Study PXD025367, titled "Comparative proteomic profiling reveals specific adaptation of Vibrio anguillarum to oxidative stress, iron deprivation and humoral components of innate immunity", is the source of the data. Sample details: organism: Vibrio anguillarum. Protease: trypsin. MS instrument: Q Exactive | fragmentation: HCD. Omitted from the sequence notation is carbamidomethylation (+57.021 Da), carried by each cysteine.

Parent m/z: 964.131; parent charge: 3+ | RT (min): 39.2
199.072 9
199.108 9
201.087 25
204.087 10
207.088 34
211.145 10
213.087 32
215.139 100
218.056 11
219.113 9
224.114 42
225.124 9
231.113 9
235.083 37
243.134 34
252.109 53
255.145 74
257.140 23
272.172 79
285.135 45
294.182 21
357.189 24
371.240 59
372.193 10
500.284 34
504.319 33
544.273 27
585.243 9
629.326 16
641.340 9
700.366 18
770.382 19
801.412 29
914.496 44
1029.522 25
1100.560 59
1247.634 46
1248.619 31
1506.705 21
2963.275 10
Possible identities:
1) RAENGLESFTMGVNHFADLTAEEVPR (99%)
PTMs: none
Molecular formula: C124H192N36O42S
Calculated monoisotopic mass: 2889.3716 Da
Intensity explained: 75%
Bond coverage: 14 of 25
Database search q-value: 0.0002
Order not fixed by the main ion series: R1-E3, N4-L6, S8-N14, P25-R26
Peaks accounted for: y2 (272.172), y3 (371.240), y4 (500.284), y5 (629.326), y6 (700.366), y7 (801.412), y8 (914.496), y9 (1029.522), y10 (1100.560), y11 (1247.634), b3 (357.189), b6 (641.340), b7 (770.382), b14 (1506.705), y2-NH3 (255.145), int AE (201.087), int LT (215.139), int FA (219.113), int NH-CO (224.114), int LE-H2O (225.124), int LE (243.134), int NH (252.109), int HF-CO (257.140), int HF (285.135)